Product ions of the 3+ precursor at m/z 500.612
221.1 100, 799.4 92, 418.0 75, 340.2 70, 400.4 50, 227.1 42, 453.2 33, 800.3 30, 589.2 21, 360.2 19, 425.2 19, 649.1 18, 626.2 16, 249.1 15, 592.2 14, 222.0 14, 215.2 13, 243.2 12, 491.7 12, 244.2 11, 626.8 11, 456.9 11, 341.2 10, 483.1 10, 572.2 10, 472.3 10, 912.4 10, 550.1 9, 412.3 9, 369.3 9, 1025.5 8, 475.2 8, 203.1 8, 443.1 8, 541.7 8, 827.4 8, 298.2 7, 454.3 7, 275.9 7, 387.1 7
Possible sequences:
#1 TFPELIPLNDGKR 99%
Mods: none
Molecular formula: C68H110N18O20
Bond coverage: 5 of 12
From protein: Polyketide synthase PksR (pksR, O31784)
Position in protein: 2220-2232
Neutral mass: 1498.814 Da
Order not shown by the fragments: T1-F2, P3-L5, P7-L8, N9-D10, G11-R13
Annotated peaks: [(221.1, "a2"), (249.1, "b2"), (360.2, "y3"), (400.4, "y7(2+)"), (418.0, "y11(3+)"), (456.9, "y8(2+)"), (475.2, "y4 or b4"), (572.2, "y5-17"), (589.2, "y5"), (626.2, "y11(2+)"), (799.4, "y7"), (800.3, "y7 isotope"), (912.4, "y8"), (1025.5, "b9 or y9")]

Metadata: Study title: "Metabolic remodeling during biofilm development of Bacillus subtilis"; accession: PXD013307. The origin of the sample is Bacillus subtilis subsp. subtilis NCIB 3610 = ATCC 6051 = DSM 10. Sample details: strain: NCIB 3610; material: pellicle biofilm cells; time: 32 h. The peptides come from proteins digested with trypsin. Spectra were acquired by HCD fragmentation. MS2 resolution: low (0.5 m/z tolerance).